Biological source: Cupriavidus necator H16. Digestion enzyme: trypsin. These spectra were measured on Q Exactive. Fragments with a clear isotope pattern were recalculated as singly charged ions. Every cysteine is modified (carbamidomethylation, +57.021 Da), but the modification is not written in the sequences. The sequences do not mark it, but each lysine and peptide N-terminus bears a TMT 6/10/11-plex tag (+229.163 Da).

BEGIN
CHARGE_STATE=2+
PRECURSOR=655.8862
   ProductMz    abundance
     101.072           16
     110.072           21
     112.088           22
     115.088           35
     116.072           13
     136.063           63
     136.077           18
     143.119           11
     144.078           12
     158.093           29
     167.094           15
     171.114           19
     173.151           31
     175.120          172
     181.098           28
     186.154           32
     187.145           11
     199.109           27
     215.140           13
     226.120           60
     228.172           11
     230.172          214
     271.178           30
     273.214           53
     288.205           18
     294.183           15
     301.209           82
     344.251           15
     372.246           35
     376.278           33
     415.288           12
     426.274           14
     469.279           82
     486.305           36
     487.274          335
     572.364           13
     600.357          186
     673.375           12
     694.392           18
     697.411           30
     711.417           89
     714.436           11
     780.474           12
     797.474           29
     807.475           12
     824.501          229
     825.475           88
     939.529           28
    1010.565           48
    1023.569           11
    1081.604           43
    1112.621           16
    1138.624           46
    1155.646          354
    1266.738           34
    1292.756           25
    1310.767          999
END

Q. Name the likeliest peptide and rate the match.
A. AADLPQPTLR
Match probability: 99%

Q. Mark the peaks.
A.
- immonium Q, 101.07
- immonium R-NH3, 112.09
- y1-NH3, 158.09
- int PT-CO, 171.11
- y1, 175.12
- int PT-H2O, 181.10
- int TL-CO, 187.15
- int PT, 199.11
- int TL, 215.14
- int PQ, 226.12
- cleaved tag, 230.17
- y2-NH3, 271.18
- a1, 273.21
- y2, 288.21
- b1, 301.21
- a2, 344.25
- b2, 372.25
- y4-NH3, 469.28
- y4, 486.31
- b3, 487.27
- a4, 572.36
- b4, 600.36
- y6-NH3, 694.39
- b5, 697.41
- y6, 711.42
- a6, 797.47
- y7-NH3, 807.48
- y7, 824.50
- b6, 825.48
- y8, 939.53
- y9, 1010.57
- b8, 1023.57
- precursor, 1310.77